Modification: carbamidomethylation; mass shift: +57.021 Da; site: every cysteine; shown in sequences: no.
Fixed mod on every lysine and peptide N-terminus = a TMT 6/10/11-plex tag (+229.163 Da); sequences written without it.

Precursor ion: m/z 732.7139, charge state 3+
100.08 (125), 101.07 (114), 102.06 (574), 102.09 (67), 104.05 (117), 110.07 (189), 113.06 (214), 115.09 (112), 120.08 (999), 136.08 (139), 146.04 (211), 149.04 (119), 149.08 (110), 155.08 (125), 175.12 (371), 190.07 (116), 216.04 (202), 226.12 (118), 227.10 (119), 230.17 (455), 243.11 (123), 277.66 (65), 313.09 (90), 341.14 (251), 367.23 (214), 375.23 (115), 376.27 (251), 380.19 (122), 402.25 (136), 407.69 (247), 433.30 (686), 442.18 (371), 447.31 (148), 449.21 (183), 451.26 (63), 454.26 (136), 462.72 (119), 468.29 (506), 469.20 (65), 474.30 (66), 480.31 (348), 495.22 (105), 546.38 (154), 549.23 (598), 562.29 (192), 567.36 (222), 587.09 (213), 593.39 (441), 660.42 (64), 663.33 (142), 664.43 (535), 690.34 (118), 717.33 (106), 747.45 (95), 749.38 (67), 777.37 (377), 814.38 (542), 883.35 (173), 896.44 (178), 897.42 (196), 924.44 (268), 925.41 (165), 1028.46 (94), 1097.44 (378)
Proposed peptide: HLLAPGPQDIY[Phospho]DVPPVR, probability 99%
Error: -6.6 ppm
Share of listed intensity explained: 32%
Cleavages seen: 8 of 16
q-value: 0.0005
Measured neutral mass: 2195.120 Da
Residues the ladder does not order: P5-I10, Y11-D12, P14-V16
Peaks accounted for:
100.08 125 ?
101.07 114 Imm-Q
102.06 574 ?
102.09 67 ?
104.05 117 ?
110.07 189 Imm-H
113.06 214 ?
115.09 112 ?
120.08 999 ?
136.08 139 Imm-Y
146.04 211 ?
149.04 119 ?
149.08 110 ?
155.08 125 ?
175.12 371 y1
190.07 116 ?
216.04 202 Imm-Y(ph)
226.12 118 int APG
227.10 119 ?
230.17 455 whole tag
243.11 123 ?
277.66 65 ?
313.09 90 ?
341.14 251 int PQD
367.23 214 b1
375.23 115 ?
376.27 251 ?
380.19 122 int PGPQ
402.25 136 ?
407.69 247 ?
433.30 686 ?
442.18 371 ?
447.31 148 ?
449.21 183 ?
451.26 63 y4-NH3
454.26 136 ?
462.72 119 ?
468.29 506 y4
469.20 65 ?
474.30 66 ?
480.31 348 b2
495.22 105 int PGPQD
546.38 154 ?
549.23 598 ?
562.29 192 ?
567.36 222 y5
587.09 213 ?
593.39 441 b3
660.42 64 ?
663.33 142 ?
664.43 535 b4
690.34 118 ?
717.33 106 ?
747.45 95 ?
749.38 67 ?
777.37 377 ?
814.38 542 ?
883.35 173 ?
896.44 178 ?
897.42 196 ?
924.44 268 ?
925.41 165 y7
1028.46 94 ?
1097.44 378 ?

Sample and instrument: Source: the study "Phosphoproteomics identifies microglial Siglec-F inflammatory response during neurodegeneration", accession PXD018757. Sample organism: Mus musculus. Proteins were subjected to digestion with trypsin. The experiment used HCD for fragmentation.